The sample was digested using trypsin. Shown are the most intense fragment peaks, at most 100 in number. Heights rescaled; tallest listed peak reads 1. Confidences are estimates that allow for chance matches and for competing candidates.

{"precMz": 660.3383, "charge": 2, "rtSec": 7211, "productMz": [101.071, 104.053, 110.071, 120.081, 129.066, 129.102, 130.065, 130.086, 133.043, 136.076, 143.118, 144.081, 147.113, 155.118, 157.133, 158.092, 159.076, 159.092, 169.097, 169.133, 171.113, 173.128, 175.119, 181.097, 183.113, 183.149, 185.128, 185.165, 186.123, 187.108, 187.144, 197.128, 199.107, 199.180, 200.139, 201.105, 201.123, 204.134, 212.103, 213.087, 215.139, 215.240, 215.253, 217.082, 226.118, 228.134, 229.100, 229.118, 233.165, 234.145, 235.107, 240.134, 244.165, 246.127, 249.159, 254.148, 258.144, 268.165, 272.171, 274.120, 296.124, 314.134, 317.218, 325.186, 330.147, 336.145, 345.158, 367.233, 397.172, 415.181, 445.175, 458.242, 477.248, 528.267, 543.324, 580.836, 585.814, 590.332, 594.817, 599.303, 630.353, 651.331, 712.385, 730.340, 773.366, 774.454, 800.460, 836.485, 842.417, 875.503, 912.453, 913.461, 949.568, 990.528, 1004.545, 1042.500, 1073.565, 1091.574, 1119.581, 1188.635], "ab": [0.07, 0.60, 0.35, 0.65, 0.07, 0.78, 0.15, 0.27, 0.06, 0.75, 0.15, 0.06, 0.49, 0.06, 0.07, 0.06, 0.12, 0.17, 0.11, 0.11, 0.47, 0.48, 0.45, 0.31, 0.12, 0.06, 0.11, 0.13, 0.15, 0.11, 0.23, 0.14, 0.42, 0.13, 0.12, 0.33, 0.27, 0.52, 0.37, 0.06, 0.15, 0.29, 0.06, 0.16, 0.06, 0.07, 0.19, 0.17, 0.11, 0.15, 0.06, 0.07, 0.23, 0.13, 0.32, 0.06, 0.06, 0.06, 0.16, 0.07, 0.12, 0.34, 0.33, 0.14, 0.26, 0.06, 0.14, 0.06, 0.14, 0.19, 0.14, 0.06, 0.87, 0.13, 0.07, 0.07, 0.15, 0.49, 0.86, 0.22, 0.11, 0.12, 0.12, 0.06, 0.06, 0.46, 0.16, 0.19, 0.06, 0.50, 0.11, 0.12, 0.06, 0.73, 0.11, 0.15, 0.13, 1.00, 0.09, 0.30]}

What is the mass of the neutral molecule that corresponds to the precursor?
Result 1318.662 Da; calc: (m/z − 1.00728) × 2.

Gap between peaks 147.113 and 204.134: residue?
A gap of 57.021 fits glycine (G), residue mass 57.021.

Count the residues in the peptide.
Residues: 12.

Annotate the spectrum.
y1: 147.11
y2: 204.13
y3: 317.22
y4: 477.25
y5: 590.33
y7: 774.45
y8: 875.50
y9: 990.53
y10: 1091.57
y11: 1188.64
y11^2: 594.82
b2: 229.10
b3: 330.15
b4: 445.18
b7: 730.34
y1-H2O: 129.10
y1-NH3: 130.09
y2-H2O: 186.12
y2-NH3: 187.11
y10-H2O: 1073.57
y11-H2O^2: 585.81
a2: 201.11
precursor-H2O^2: 651.33
int(LG-CO): 143.12
int(LA-CO): 157.13
int(LG): 171.11
int(PT-H2O): 181.10
int(LA): 185.13
int(TL-CO): 187.14
int(TL-H2O): 197.13
int(PT): 199.11
int(TL): 215.14
int(TD): 217.08
int(IC[Carbamidomethyl]-CO): 246.13
int(IC[Carbamidomethyl]): 274.12
int(PTD-H2O): 296.12
int(PTD): 314.13
int(AIC[Carbamidomethyl]): 345.16
int(PTDT): 415.18
int(LAIC[Carbamidomethyl]): 458.24
int(PTDTL): 528.27
int(PTDTLA): 599.30
imm. M: 104.05
imm. C(cam): 133.04

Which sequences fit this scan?
MPTDTLAIC[Carbamidomethyl]LGK
Conf.: high, 99%

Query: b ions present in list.
b2, b3, b4 and b7.

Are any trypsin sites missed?
No site was missed.

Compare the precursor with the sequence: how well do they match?
The error is -0.3 ppm, given a calculated m/z of 660.3385.